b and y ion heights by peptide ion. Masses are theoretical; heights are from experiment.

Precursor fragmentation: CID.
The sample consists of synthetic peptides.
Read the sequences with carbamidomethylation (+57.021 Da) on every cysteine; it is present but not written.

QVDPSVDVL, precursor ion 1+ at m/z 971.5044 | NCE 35
343.161 19 b3
346.197 2 y3
445.266 6 y4
527.246 24 b5
626.314 256 b6
629.350 606 y6
741.341 188 b7
744.377 339 y7
840.410 999 b8
843.446 2 y8

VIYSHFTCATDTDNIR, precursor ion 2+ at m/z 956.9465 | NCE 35
288.203 8 y2
376.223 12 b3
402.246 203 y3
453.220 7 y8^2
463.255 16 b4
517.273 60 y4
533.235 3 y9^2
540.253 3 b9^2
590.776 6 b10^2
600.314 129 b5
618.321 493 y5
648.290 32 b11^2
657.293 11 y11^2
725.823 245 y12^2
733.348 187 y6
747.382 359 b6
756.327 3 b13^2
769.339 351 y13^2
813.349 3 b14^2
834.395 260 y7
848.430 150 b7
850.870 663 y14^2
869.891 8 b15^2
905.432 273 y8
907.412 169 y15^2
1008.461 75 b8
1065.463 373 y9
1079.498 111 b9
1166.511 999 y10
1180.546 57 b10
1295.573 344 b11
1313.579 826 y11
1396.620 24 b12
1450.638 182 y12
1511.647 115 b13
1537.670 95 y13
1625.690 26 b14
1700.733 50 y14
1738.774 73 b15

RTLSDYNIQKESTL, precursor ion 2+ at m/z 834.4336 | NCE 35
233.150 1 y2
258.156 16 b2
320.182 5 y3
371.240 32 b3
425.706 8 b7^2
449.224 14 y4
458.272 40 b4
482.248 37 b8^2
546.278 26 b9^2
548.288 3 y9^2
573.299 627 b5
577.319 236 y5
610.325 25 b10^2
649.317 7 y11^2
674.846 443 b11^2
705.378 131 y6
718.362 367 b12^2
736.362 143 b6
756.383 7 y13^2
768.886 207 b13^2
818.462 45 y7
850.405 348 b7
932.505 44 y8
963.489 746 b8
1091.548 999 b9
1095.568 286 y9
1210.595 17 y10
1219.643 212 b10
1297.627 13 y11
1348.686 26 b11
1410.711 5 y12
1435.718 5 b12
1511.759 9 y13
1536.765 1 b13

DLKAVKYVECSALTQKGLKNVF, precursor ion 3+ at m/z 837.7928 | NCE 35
254.150 9 y4^2
264.163 6 b5^2
265.155 18 y2
328.211 10 b6^2
339.203 60 y6^2
357.213 41 b3
379.198 25 y3
403.250 18 y7^2
428.250 186 b4
467.279 22 y8^2
507.293 135 y4
517.803 56 y9^2
523.798 29 b9^2
527.319 412 b5
574.345 69 y10^2
603.813 40 b10^2
609.864 62 y11^2
620.377 53 y5
647.329 82 b11^2
653.380 41 y12^2
655.414 146 b6
677.398 194 y6
682.848 211 b12^2
733.395 180 y13^2
739.390 249 b13^2
789.913 181 b14^2
797.917 135 y14^2
805.493 425 y7
818.477 217 b7
847.451 51 y15^2
853.943 206 b15^2
917.545 285 b8
917.990 285 b16^2
928.982 465 y16^2
933.552 77 y8
946.501 178 b17^2
993.030 635 y17^2
1003.043 974 b18^2
1034.599 385 y9
1042.564 291 y18^2
1046.588 148 b9
1067.090 999 b19^2
1078.083 993 y19^2
1124.112 86 b20^2
1142.130 100 y20^2
1147.683 143 y10
1173.646 106 b21^2
1198.672 6 y21^2
1206.619 50 b10
1218.720 56 y11
1293.651 47 b11
1305.753 34 y12
1364.688 82 b12
1465.783 18 y13
1477.772 91 b13
1578.820 35 b14
1594.826 9 y14
1706.878 13 b15
1891.995 1 b17

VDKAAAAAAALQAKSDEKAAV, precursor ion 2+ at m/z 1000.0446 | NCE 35
343.198 16 b3
388.255 24 y4
414.235 32 b4
485.272 92 b5
517.298 67 y5
541.304 15 b12^2
556.309 104 b6
580.320 16 y11^2
627.346 141 b7
632.325 19 y6
698.383 179 b8
769.420 196 b9
840.457 189 b10
847.452 143 y8
870.468 498 b18^2
892.997 193 y19^2
905.987 484 b19^2
918.489 238 y9
941.505 999 b20^2
950.510 144 y20^2
953.541 231 b11
1046.548 61 y10
1081.600 130 b12
1152.637 89 b13
1159.632 110 y11
1230.669 196 y12
1280.732 57 b14
1301.706 149 y13
1372.743 109 y14
1443.780 93 y15
1482.791 302 b16
1514.817 77 y16
1585.854 35 y17
1611.834 69 b17

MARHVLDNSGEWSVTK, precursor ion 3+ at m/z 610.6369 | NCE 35
174.118 1 y3^2
180.097 14 b3^2
203.085 7 b2
248.160 151 y2
298.160 229 b5^2
347.229 50 y3
354.702 563 b6^2
359.186 85 b3
375.195 27 y6^2
412.216 999 b7^2
434.261 193 y4
447.222 73 y8^2
469.237 481 b8^2
496.245 365 b4
504.243 271 y9^2
512.753 763 b9^2
541.264 174 b10^2
595.313 547 b5
605.785 78 b11^2
618.299 20 y11^2
620.340 330 y5
667.833 49 y12^2
698.825 75 b12^2
708.397 195 b6
736.362 91 y13^2
742.341 72 b13^2
749.383 186 y6
791.875 152 b14^2
806.404 754 y7
814.413 116 y14^2
823.424 264 b7
842.399 239 b15^2
849.932 81 y15^2
893.436 330 y8
937.467 63 b8
1007.479 349 y9
1024.499 65 b9
1081.521 12 b10
1122.506 329 y10
1210.563 22 b11
1235.590 62 y11
1334.659 3 y12
1471.718 1 y13

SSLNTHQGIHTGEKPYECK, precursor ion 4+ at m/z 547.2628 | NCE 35
175.071 61 b2
275.471 2 y6^3
288.155 18 b3
300.128 3 y4^2
307.143 116 y2
318.485 3 y7^3
320.656 3 b6^2
337.492 2 y8^3
348.655 164 y5^2
359.181 12 b10^3
371.174 4 y9^3
384.685 13 b7^2
402.198 24 b4
411.871 26 b12^3
413.196 20 b8^2
416.861 108 y10^3
436.186 22 y3
454.555 22 y11^3
454.885 22 b13^3
469.738 8 b9^2
473.563 72 y12^3
477.223 10 y7^2
497.583 36 b14^3
503.246 24 b5
505.734 42 y8^2
516.249 75 y13^3
556.258 141 y9^2
561.935 218 y14^3
584.288 30 b16^3
588.791 20 b11^2
595.618 168 y15^3
599.249 38 y4
624.788 108 y10^2
627.303 34 b17^3
633.632 632 y16^3
640.305 26 b6
671.327 999 y17^3
680.646 107 b18^3
681.823 62 b13^2
696.302 127 y5
700.337 210 y18^3
709.840 86 y12^2
745.871 86 b14^2
768.363 11 b7
773.870 51 y13^2
794.397 1 b15^2
824.397 16 y6
825.385 19 b8
842.399 42 y14^2
875.929 5 b16^2
892.923 28 y15^2
938.469 35 b9
940.450 8 b17^2
949.944 10 y16^2
953.440 2 y7
1010.461 10 y8
1075.528 3 b10
1111.509 5 y9
1176.576 3 b11
1418.673 1 y12

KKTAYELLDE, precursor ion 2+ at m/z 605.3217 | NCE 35
257.197 29 b2
263.087 250 y2
358.245 21 b3
361.198 45 b6^2
376.171 64 y3
417.740 47 b7^2
429.282 39 b4
474.282 145 b8^2
489.255 68 y4
531.795 999 b9^2
541.274 54 y9^2
592.345 139 b5
618.298 21 y5
721.388 143 b6
781.361 29 y6
834.472 238 b7
852.399 17 y7
947.556 519 b8
953.446 30 y8
1062.583 155 b9
1081.541 96 y9

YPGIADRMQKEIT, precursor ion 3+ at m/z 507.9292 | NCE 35
233.150 78 y2
245.647 1 y4^2
261.123 60 b2
318.145 18 b3
362.192 5 y3
375.197 2 y6^2
387.201 4 b7^2
431.229 37 b4
452.721 34 b8^2
453.247 34 y7^2
490.287 30 y4
502.266 4 b5
510.761 1 y8^2
516.750 6 b9^2
546.279 197 y9^2
580.798 20 b10^2
602.821 93 y10^2
617.293 9 b6
618.346 8 y5
631.332 999 y11^2
645.319 49 b11^2
679.858 384 y12^2
701.861 144 b12^2
749.386 2 y6
773.394 7 b7
904.435 1 b8
905.487 4 y7
1020.514 1 y8
1032.493 3 b9
1091.551 1 y9

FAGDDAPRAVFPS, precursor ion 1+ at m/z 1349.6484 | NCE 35
391.161 1 b4
449.239 1 y4
506.188 1 b5
520.277 1 y5
577.225 7 b6
674.278 1 b7
676.378 29 y6
773.430 116 y7
830.379 42 b8
844.468 999 y8
901.416 18 b9
959.495 484 y9
1000.485 36 b10
1074.521 18 y10
1131.543 56 y11
1147.553 61 b11
1202.580 17 y12
1244.606 40 b12